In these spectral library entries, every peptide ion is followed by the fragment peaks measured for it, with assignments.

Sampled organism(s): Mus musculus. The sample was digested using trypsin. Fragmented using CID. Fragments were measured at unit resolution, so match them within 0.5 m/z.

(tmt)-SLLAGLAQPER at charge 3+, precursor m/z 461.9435
855.31;2.40 [b7]
785.32;6.85 [b6 13C]
784.32;15.83 [b6]
672.28;4.74 [b5 13C]
671.23;18.77 [b5]
614.20;5.94 [b4]
604.27;3.81
603.29;12.66
602.26;6.37
601.11;7.88 [y5 13C]
600.15;23.56 [y5]
563.49;5.37
548.36;16.35
547.13;9.06
546.09;3.16
543.06;3.14
530.13;6.50 [y4 13C]
529.11;35.84 [y4]
518.17;4.27
492.35;12.60 [b8^2+]
491.15;5.45
490.28;17.83
489.27;10.52
479.62;2.54
473.17;2.36
457.62;4.06
455.75;15.21
452.82;25.27
451.34;15.34
450.70;2.63
449.84;2.92
447.55;3.41
445.41;17.14
444.15;13.27
443.06;3.35
441.07;2.69
439.76;5.89
435.43;5.89
434.07;13.72
433.16;11.08
428.30;100.00 [b7^2+]
426.56;3.18
423.13;5.79
421.25;3.65 [y8^2+]
414.93;7.45
405.55;4.04
402.03;7.89 [y3 13C]
401.15;47.92 [y3]
392.77;62.99 [b6^2+]
390.56;3.24
385.87;6.90
378.57;3.41
377.25;9.49
376.18;19.91
365.98;4.98
357.17;5.19 [y6^2+]
336.19;3.96
321.17;7.04
320.12;9.85
307.78;3.16
300.75;10.44 [y5^2+]
265.20;4.10
248.18;2.95
200.04;9.25
ID confidence: near certain

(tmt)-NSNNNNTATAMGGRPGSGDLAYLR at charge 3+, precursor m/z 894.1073
1362.20;2.18
1302.41;1.95
1301.41;3.60
1264.54;3.21
1263.48;15.23
1262.87;7.85
1262.05;29.05
1254.88;3.08
1254.02;9.65
1253.29;12.55 [b23^2+]
1245.60;2.67
1244.79;2.91
1239.64;2.67
1231.29;2.56
1226.15;7.46
1197.44;10.06 [b22^2+]
1196.77;8.33
1188.52;2.00
1183.34;2.23
1169.07;13.06 [y23^2+]
1160.22;4.78
1125.88;4.07
1125.16;2.69
1115.60;17.33 [b21^2+]
1080.01;4.49 [b20^2+]
1068.76;3.32
1059.94;2.60
1049.52;3.66 [y10 13C]
1048.35;19.92 [y10]
1023.49;100.00 [b19^2+]
1014.85;17.05 [b19-NH3^2+ or b19-H2O^2+]
1011.55;4.05 [y20^2+]
1002.74;1.97
988.31;2.25
987.43;3.07
975.18;2.71
954.33;3.16 [y19^2+]
888.25;37.99 [p-H2O^3+]
886.92;2.49
884.90;2.35
883.87;2.72
882.31;12.54
879.48;17.55
877.74;2.52
873.95;4.88
851.15;1.97
846.66;2.30
830.17;3.14
816.81;23.07 [b14^2+]
808.14;2.62
802.53;3.35
773.11;2.57 [b5]
659.82;2.66
659.01;3.25
636.22;9.14 [y5 13C]
635.22;52.98 [y5]
607.30;3.07
571.81;2.77
563.29;3.59
545.16;2.64 [b3]
522.00;2.13
494.73;4.08
486.28;2.81
344.18;2.20 [b1]
ID confidence: near certain